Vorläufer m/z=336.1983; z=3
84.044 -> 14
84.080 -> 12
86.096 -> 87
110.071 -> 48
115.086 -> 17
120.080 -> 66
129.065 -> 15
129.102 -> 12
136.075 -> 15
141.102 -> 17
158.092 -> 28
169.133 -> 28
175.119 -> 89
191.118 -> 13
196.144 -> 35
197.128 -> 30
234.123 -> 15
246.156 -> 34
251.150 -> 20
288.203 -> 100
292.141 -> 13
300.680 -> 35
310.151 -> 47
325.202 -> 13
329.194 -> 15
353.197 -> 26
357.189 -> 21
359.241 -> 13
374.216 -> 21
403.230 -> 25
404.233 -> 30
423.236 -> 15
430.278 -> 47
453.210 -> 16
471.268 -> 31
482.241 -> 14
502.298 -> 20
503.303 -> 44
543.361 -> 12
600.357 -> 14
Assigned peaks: 175.119 is y1 +R, 246.156 is y2 +A, 374.216 is y3 +Q, 471.268 is y4 +P, 310.151 is b3 +ATH, 423.236 is b4 +L, 158.092 is y1-NH3, 357.189 is y3-NH3, 292.141 is b3-H2O, 84.044 is imm. Q-NH3, 86.096 is imm. L/I, 110.071 is imm. H
Matches:
1. ATHLLPQAR	near certain, 99%
Modified residues: none
Precursor mass error: +1.1 ppm
Matched intensity: 38%
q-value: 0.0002
Organism: Toxoplasma gondii

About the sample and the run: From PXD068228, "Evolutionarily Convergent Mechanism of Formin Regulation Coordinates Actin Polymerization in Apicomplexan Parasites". Sample source (organism): Toxoplasma gondii ME49. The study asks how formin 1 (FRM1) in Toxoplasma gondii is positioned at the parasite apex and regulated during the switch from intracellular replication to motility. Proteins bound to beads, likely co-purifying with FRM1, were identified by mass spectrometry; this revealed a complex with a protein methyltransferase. Protease for the digest: trypsin. Source instrument: Orbitrap Eclipse.